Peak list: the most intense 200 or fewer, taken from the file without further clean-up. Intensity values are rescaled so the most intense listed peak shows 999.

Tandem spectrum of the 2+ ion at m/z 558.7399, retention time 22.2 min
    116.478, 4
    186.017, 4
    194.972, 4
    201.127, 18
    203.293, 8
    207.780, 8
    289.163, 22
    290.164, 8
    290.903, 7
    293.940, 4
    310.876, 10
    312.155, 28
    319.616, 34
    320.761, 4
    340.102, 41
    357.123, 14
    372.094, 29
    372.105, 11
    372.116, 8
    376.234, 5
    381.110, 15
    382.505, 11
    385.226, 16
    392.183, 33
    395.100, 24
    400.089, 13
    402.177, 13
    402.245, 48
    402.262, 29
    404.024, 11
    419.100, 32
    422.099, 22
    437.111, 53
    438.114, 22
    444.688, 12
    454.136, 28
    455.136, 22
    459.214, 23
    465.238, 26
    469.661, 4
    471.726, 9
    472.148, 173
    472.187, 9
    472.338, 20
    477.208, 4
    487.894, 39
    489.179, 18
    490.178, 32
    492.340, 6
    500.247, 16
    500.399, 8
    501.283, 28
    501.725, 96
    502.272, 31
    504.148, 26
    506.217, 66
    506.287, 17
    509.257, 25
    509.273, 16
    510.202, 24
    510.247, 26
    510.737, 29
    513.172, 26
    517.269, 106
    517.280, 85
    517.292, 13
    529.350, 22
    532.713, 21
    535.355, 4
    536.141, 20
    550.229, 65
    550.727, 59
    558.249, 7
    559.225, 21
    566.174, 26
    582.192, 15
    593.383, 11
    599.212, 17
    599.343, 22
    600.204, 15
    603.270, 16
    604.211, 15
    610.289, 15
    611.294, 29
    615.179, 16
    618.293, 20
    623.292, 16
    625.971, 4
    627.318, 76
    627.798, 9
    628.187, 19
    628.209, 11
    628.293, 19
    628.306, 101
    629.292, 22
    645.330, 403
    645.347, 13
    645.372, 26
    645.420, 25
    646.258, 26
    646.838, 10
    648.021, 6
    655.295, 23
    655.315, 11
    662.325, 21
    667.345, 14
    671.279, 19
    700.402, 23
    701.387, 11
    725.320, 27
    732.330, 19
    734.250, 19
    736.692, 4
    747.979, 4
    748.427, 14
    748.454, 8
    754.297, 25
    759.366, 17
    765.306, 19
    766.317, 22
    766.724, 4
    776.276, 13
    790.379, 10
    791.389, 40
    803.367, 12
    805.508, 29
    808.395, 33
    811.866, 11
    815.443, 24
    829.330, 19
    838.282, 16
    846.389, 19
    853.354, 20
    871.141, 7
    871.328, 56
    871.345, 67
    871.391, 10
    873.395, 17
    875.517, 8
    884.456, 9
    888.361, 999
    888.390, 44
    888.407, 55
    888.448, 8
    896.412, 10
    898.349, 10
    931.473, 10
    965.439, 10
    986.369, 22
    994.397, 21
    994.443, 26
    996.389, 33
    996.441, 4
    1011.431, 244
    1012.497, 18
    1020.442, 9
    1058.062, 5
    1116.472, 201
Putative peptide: DIY[Phospho]QDLNR
How sure: 99%
Formula: C44H70N13O19P | Calculated monoisotopic mass: 1115.4649 Da | Mass error: +0.4 ppm | Matched intensity: 46% | Cleavages seen: 5 of 7 | Observed mass: 1115.465 Da | Order not shown by the fragments: D1-I2, N7-R8
Assignments: 888.361 y6+; 645.330 y5+; 1116.472 precursor+; 472.148 b3+; 517.269 y4+; 628.306 y5-NH3+; 627.318 y5-H2O+; 550.229 precursor-NH3++; 550.727 precursor-NH3++ M+1; 871.328 y6-NH3+; 402.245 y3+; 372.094 internal Y[Phospho]Q; 454.136 b3-H2O+; 289.163 y2+; 500.247 y4-NH3+; 600.204 b4+; 582.192 b4-H2O+; 357.123 internal IY[Phospho]; 444.688 y6++; 290.164 y2+ M+1

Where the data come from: The sample material stems from Homo sapiens. Conditions of this sample: strain: HEK293T; material: cell lysate; extract: TiO2 phosphopeptide enrichment. Cleaved with trypsin.